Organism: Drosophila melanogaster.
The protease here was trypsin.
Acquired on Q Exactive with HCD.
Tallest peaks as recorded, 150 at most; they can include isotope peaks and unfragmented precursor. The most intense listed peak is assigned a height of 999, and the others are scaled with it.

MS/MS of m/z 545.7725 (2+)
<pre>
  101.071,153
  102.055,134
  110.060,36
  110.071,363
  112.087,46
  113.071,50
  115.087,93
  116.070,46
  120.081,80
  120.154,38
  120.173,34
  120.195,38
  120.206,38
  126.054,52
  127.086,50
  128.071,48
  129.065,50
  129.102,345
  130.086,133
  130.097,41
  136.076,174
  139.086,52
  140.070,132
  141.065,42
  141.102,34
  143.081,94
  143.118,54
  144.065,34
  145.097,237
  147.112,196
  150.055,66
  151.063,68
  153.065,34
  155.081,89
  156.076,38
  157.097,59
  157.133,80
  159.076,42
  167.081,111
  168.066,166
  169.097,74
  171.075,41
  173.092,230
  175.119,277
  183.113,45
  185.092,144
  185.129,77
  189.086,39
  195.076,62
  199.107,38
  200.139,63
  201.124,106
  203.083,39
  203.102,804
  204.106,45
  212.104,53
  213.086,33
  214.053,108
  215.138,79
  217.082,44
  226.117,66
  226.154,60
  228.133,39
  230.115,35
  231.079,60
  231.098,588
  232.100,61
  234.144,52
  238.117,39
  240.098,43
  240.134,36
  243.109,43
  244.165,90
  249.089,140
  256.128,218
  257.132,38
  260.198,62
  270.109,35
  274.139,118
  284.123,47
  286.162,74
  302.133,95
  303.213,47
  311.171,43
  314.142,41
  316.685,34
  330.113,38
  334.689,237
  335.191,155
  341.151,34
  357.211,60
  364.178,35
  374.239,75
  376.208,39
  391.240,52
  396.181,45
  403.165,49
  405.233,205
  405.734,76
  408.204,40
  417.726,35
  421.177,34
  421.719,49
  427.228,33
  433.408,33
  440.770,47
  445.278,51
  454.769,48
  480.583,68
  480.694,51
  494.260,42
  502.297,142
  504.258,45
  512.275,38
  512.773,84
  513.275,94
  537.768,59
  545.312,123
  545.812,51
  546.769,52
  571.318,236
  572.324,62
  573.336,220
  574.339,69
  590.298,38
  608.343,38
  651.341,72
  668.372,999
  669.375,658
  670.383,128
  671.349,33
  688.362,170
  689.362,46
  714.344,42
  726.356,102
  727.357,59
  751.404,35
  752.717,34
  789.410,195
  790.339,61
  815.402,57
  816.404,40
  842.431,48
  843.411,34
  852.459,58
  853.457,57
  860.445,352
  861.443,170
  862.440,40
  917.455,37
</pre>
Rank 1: TEATDAGANLK
How sure: very high
Runners-up: none
PTMs: none; Elemental formula: C44H75N13O19; Calculated monoisotopic mass: 1089.5302 Da; Explained intensity: 30%; Bond coverage: 9 of 10; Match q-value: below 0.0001; Measured neutral mass: 1089.530 Da
Annotation:
imm(E): 102.055
y1-18: 129.102
y1-17: 130.086
y1: 147.112
a2: 203.102
a2 M+1: 204.106
b2-18: 213.086
b2: 231.098
b2 M+1: 232.100
internal-GAN: 243.109
y2: 260.198
a3: 274.139
b3-18: 284.123
b3: 302.133
y3-17: 357.211
y3: 374.239
y9-18^2+: 421.719
y4: 445.278
y5: 502.297
y6: 573.336
y6 M+1: 574.339
y7: 688.362
y7 M+1: 689.362
y8: 789.410
y9-18: 842.431
y9-17: 843.411
y9: 860.445
y9 M+1: 861.443
y9 M+2: 862.440